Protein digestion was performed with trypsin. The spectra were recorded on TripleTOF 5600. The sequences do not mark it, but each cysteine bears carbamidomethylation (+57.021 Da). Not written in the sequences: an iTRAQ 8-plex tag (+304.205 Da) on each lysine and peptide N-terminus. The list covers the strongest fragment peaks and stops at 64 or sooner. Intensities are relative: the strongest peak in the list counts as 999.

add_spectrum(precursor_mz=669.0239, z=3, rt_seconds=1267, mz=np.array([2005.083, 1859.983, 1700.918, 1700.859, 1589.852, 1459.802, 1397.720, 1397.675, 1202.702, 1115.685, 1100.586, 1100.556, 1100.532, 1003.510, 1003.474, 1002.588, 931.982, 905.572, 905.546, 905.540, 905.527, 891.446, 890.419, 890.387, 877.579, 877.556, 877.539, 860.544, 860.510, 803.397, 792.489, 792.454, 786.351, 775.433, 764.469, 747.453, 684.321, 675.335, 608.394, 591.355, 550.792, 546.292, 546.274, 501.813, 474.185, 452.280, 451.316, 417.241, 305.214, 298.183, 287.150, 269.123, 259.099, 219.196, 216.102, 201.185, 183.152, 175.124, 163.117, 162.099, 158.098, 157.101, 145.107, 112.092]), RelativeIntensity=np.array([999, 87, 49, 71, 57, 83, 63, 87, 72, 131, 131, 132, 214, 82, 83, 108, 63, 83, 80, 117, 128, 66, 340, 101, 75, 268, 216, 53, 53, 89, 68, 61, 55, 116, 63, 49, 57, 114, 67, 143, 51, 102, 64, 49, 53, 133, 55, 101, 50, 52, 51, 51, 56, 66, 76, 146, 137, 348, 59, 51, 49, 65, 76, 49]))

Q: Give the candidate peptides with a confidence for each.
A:
  FRPSIPLSQEELER (prob. 99%)

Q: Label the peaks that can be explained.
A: 305.214 is cleaved tag, 417.241 is y3, 452.280 is b1, 474.185 is int(SQEE), 501.813 is b6(2+), 546.292 is y4, 550.792 is y9(2+), 591.355 is b2-17, 608.394 is b2, 675.335 is y5, 684.321 is int(PLSQEE), 764.469 is a4, 775.433 is b4-17, 786.351 is y6-17, 792.454 is b4, 803.397 is y6, 877.556 is a5, 890.419 is y7, 905.546 is b5, 1002.588 is b6, 1003.510 is y8, 1100.556 is y9, 1115.685 is b7, 1202.702 is b8, 1397.720 is y12, 1459.802 is b10